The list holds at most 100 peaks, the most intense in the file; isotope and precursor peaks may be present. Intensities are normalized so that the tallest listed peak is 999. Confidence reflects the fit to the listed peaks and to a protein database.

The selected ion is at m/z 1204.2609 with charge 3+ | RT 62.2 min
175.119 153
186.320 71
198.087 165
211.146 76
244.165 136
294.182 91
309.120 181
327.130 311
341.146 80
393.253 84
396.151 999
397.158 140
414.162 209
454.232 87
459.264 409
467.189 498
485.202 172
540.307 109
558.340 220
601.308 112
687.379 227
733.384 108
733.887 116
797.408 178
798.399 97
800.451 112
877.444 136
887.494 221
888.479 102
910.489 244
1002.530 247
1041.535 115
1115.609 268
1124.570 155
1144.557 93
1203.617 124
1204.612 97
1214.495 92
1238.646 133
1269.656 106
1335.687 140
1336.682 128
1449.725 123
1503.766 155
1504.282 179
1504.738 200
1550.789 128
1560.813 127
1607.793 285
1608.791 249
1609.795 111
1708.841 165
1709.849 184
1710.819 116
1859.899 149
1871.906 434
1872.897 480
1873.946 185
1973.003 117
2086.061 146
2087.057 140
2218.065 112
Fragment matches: 175.119 y1; 459.264 y4; 558.340 y5; 687.379 y6; 800.451 y7; 887.494 y8; 1002.530 y9; 1115.609 y10; 1335.687 y12; 1449.725 y13; 1550.789 y14; 1607.793 y15; 1708.841 y16; 1871.906 y17; 2086.061 y19; 327.130 b3; 414.162 b4; 485.202 b5; 309.120 b3-H2O; 396.151 b4-H2O; 467.189 b5-H2O; 877.444 b9-H2O; 211.146 internal PL; 397.158 b4-H2O isotope; 1336.682 y12 isotope; 1608.791 y15 isotope; 1609.795 y15 2nd isotope; 1709.849 y16 isotope; 1872.897 y17 isotope; 2087.057 y19 isotope
Ranking: {"[-17.0265]-QSQSAPLTVEEQIMTIYTGTNGYLDSLEVGQVR": "99%"}
Molecular formula: C156H248N40O56S
Theoretical neutral mass: 3609.7509 Da
Precursor mass error: +2.8 ppm
Explained intensity: 64%
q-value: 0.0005
Observed mass: 3609.761 Da
Order taken from the database: Q1-Q3, P6-M14, T15-I16, G22-Y23, G30-V32

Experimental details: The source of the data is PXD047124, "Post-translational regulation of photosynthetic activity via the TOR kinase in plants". Source organism: Nicotiana benthamiana. Recorded for this sample: material: leaf. For digestion, trypsin was used. Precursors were fragmented using HCD; instrument: Q Exactive.